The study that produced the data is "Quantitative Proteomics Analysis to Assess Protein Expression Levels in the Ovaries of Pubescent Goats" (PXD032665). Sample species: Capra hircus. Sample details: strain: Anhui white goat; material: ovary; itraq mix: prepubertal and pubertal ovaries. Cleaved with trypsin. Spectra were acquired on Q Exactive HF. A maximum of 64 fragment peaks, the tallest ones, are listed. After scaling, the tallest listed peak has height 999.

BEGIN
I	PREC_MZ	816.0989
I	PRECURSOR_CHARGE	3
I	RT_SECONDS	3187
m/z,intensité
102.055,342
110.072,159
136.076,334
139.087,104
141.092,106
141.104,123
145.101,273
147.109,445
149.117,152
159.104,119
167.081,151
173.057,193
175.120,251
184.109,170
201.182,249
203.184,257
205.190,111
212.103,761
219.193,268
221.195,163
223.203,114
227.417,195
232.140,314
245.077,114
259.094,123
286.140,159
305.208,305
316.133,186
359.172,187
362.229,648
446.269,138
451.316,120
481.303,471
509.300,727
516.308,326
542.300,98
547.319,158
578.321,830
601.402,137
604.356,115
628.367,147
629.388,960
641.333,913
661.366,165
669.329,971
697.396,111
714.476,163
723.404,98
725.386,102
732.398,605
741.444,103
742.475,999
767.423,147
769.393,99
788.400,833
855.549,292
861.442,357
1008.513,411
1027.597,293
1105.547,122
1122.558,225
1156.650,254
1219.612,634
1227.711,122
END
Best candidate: [iTRAQ8plex]-PGGLLLGDEAPNFEANTTIGR, 0.98
Mods: an iTRAQ 8-plex tag on the N-terminus
Elemental formula: C100[13C]7H172N29[15N]O35
Calculated monoisotopic mass: 2445.2807 Da
Precursor mass error: -2.4 ppm
Matched intensity: 39%
Backbone bonds with an ion: 16 of 20
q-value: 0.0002
Protein match: Peroxiredoxin-6 (PRDX6, A0A452EUX2)
Location: 2-22
Species: Capra hircus
Precursor neutral mass: 2445.275 Da
Fragment annotation:
- 742.48: b_5+
- 629.39: b_4+
- 1219.61: y_11+
- 732.40: y_7+
- 1008.51: y_9+
- 861.44: y_8+
- 102.06: imm E
- 516.31: b_3+
- 232.14: y_2+
- 1027.60: b_8+
- 855.55: b_6+
- 1156.65: b_9+
- 175.12: y_1+
- 1122.56: y_10+
- 359.17: internal PNF
- 661.37: y_6+
- 714.48: a_5+
- 286.14: internal LGD
- 547.32: y_5+
- 446.27: y_4+
- 1227.71: b_10+
- 1105.55: y_10-NH3+